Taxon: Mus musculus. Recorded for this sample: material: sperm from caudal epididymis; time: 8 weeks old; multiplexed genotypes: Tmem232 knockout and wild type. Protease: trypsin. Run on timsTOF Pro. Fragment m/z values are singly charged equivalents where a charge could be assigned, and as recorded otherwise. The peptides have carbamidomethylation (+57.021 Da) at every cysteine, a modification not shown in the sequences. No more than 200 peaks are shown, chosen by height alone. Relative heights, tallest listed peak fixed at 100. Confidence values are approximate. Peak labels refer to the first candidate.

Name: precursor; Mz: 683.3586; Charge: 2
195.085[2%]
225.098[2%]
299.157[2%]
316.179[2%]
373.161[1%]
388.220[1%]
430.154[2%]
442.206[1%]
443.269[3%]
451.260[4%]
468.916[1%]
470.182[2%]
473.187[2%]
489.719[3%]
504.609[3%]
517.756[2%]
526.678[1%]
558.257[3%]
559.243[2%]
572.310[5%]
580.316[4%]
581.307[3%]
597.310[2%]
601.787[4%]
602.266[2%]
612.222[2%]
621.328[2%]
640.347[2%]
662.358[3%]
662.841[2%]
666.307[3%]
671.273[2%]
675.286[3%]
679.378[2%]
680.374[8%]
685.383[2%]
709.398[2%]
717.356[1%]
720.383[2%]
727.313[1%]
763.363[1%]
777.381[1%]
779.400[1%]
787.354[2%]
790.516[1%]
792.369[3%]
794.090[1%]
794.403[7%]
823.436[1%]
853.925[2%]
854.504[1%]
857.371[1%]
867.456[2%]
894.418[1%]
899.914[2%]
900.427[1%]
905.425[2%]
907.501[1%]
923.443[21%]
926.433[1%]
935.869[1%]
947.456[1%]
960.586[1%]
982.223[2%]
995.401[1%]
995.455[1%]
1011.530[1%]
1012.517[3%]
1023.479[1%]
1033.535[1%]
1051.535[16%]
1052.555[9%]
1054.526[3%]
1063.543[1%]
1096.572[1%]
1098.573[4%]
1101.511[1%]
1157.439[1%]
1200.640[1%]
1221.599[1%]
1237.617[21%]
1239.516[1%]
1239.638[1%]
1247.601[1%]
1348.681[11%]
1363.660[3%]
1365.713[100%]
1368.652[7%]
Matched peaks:
mz,ion
443.269,b3
451.260,y3
473.187,int(EDVE)
517.756,y8-NH3 2+
572.310,b4
580.316,y4
662.358,y5-NH3
679.378,y5
777.381,y6-NH3
794.403,y6
905.425,y7-H2O
923.443,y7
1011.530,b8-NH3
1033.535,y8-H2O
1051.535,y8
1237.617,y9
1365.713,p
Peptide: KWKEDVELYR (confident)
PTMs: none; Monoisotopic mass: 1364.7089 Da; Backbone bonds with an ion: 7 of 9; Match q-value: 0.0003; Taxon: Mus musculus; Order not fixed by the main ion series: L8-R10